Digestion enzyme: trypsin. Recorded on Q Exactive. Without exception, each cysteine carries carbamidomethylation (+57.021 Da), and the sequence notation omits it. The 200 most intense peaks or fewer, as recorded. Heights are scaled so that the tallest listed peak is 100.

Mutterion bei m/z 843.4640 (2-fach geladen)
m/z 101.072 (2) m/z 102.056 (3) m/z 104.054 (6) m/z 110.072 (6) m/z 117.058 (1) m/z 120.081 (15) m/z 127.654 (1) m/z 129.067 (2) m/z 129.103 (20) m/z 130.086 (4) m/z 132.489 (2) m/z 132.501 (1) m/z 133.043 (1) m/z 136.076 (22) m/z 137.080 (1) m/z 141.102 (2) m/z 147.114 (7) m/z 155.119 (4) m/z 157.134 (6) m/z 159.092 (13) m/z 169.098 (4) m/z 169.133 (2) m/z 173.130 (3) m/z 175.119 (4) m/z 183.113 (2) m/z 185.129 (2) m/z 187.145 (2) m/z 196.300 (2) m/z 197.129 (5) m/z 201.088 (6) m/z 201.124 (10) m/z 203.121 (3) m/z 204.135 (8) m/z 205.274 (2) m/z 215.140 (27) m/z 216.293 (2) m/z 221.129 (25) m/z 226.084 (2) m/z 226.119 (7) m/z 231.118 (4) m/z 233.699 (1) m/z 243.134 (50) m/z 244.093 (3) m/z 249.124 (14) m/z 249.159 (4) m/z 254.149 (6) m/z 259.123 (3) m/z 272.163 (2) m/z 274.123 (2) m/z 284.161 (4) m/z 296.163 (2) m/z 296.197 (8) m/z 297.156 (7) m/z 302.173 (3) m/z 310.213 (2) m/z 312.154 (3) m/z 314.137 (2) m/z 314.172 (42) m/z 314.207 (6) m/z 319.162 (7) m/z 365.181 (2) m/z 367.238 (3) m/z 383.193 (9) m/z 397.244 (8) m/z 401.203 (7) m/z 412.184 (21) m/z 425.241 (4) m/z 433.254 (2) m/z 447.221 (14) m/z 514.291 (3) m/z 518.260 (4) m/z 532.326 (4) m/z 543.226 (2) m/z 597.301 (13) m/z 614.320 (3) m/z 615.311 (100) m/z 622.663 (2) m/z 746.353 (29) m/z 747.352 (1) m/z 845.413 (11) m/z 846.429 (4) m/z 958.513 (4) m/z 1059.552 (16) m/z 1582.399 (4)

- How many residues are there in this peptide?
  17 residues long.

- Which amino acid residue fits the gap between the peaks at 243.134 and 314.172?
  Taking the difference yields 71.038, in agreement with alanine (A), residue mass 71.037.

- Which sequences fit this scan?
    LEALSITIVMPAGAN[+0.9840]GK: 95%

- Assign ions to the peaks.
  147.114 (y1), 204.135 (y2), 319.162 (y3), 447.221 (y5), 518.260 (y6), 615.311 (y7), 746.353 (y8), 845.413 (y9), 958.513 (y10), 1059.552 (y11), 243.134 (b2), 314.172 (b3), 514.291 (b5), 129.103 (y1-18), 130.086 (y1-17), 296.163 (b3-18), 215.140 (a2), 101.072 (AG-28 internal), 129.067 (AG internal), 141.102 (PA-28 internal), 157.134 (AL-28 internal), 169.098 (PA internal), 173.130 (LS-28 internal), 183.113 (LS-18 internal), 185.129 (AL internal), 201.088 (EA internal), 201.124 (LS internal), 203.121 (VM-28 internal), 226.119 (PAG internal), 231.118 (VM internal), 244.093 (GAN[+0.9840] internal), 254.149 (ALS-18 internal), 272.163 (ALS internal), 284.161 (SIT-18 internal), 296.197 (LSI-18 internal), 297.156 (PAGA internal), 302.173 (SIT internal), 314.207 (LSI internal), 401.203 (EALS internal), 412.184 (PAGAN[+0.9840] internal), 102.056 (imm(E)), 104.054 (imm(M)), 747.352 (y8 isotope)

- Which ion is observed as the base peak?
  The peak at m/z 615.311 comes from y7, that is, the last 7 residues (PAGANGK), charge 1+.

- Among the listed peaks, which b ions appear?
  b2, b3 and b5.